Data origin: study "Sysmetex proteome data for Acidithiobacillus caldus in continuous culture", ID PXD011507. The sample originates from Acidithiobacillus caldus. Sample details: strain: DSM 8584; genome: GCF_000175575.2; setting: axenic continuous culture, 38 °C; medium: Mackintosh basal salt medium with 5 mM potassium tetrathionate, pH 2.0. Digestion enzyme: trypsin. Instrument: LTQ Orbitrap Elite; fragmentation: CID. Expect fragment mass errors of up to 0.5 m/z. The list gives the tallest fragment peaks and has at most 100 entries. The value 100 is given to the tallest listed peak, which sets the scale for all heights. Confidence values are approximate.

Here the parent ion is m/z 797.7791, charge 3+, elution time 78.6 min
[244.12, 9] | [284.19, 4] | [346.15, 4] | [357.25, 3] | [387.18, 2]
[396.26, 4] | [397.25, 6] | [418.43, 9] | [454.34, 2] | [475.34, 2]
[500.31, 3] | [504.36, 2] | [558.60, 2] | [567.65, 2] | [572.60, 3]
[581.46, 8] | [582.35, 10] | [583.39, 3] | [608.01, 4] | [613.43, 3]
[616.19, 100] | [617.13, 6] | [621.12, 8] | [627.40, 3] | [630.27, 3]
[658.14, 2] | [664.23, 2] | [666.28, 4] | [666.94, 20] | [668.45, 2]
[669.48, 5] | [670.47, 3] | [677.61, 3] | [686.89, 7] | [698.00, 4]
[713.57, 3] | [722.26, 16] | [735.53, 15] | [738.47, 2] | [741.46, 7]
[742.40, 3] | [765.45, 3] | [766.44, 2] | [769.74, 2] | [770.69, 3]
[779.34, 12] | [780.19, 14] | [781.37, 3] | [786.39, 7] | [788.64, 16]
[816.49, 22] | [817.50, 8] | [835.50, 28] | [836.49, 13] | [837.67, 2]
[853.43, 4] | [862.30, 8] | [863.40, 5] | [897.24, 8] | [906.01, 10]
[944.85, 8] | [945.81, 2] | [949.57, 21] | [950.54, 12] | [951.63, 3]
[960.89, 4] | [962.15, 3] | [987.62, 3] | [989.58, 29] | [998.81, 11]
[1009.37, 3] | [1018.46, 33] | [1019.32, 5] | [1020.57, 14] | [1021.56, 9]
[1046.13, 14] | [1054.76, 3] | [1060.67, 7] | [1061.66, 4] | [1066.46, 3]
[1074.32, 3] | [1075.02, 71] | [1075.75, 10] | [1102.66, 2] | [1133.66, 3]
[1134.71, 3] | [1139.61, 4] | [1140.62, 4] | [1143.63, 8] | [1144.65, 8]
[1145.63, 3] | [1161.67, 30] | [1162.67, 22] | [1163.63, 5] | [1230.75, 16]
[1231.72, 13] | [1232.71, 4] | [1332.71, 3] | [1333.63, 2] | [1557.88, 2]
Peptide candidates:
1. VAIIGQSFPFTPIANPAYFIPK, 0.99
PTMs: none | Calculated monoisotopic mass: 2390.3038 Da | Bond coverage: 16 of 21 | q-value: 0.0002
Interpreted peaks:
* 244.12 = y2
* 357.25 = y3
* 504.36 = y4
* 738.47 = y6
* 835.50 = y7
* 418.43 = y7^2
* 949.57 = y8
* 1020.57 = y9
* 1133.66 = y10
* 1230.75 = y11
* 616.19 = y11^2
* 788.64 = y14^2
* 1054.76 = y19^2
* 284.19 = b3
* 397.25 = b4
* 454.34 = b5
* 582.35 = b6
* 669.48 = b7
* 816.49 = b8
* 1060.67 = b10
* 1161.67 = b11
* 581.46 = b11^2
* 722.26 = b14^2
* 1018.46 = b19^2
* 1075.02 = b20^2
* 1557.88 = y14-18
* 1143.63 = b11-18
* 1144.65 = b11-17
* 621.12 = b12-18^2
* 779.34 = b15^2 or y14-18^2
* 583.39 = b6 M+1
* 836.49 = y7 M+1
* 950.54 = y8 M+1
* 1021.56 = y9 M+1
* 1061.66 = b10 M+1
* 1134.71 = y10 M+1
* 1145.63 = b11-17 M+1
* 1162.67 = b11 M+1
* 1231.72 = y11 M+1